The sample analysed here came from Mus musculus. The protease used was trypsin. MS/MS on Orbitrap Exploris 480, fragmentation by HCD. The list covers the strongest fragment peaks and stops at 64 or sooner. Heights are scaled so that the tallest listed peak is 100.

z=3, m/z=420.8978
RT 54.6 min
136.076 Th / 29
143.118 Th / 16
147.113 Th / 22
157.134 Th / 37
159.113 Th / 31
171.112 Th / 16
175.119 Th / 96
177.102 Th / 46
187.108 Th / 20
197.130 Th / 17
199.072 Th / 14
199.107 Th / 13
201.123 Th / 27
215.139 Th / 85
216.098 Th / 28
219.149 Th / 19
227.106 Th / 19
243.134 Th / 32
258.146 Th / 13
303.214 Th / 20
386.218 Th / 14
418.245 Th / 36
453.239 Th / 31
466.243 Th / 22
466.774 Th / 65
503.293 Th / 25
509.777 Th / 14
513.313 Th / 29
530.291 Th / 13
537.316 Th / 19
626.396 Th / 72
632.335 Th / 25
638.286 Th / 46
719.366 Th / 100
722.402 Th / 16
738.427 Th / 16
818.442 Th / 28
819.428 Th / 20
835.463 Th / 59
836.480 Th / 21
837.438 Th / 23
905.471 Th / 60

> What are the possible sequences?
IEISVSEAEKR
Est. probability: 99%
Could also be: none in contention

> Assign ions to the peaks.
[(719.37, "y6"), (175.12, "y1"), (215.14, "a2"), (905.47, "y8"), (243.13, "b2"), (453.24, "y8++"), (818.44, "y7"), (632.34, "y5"), (503.29, "y4"), (303.21, "y2"), (509.78, "y9++")]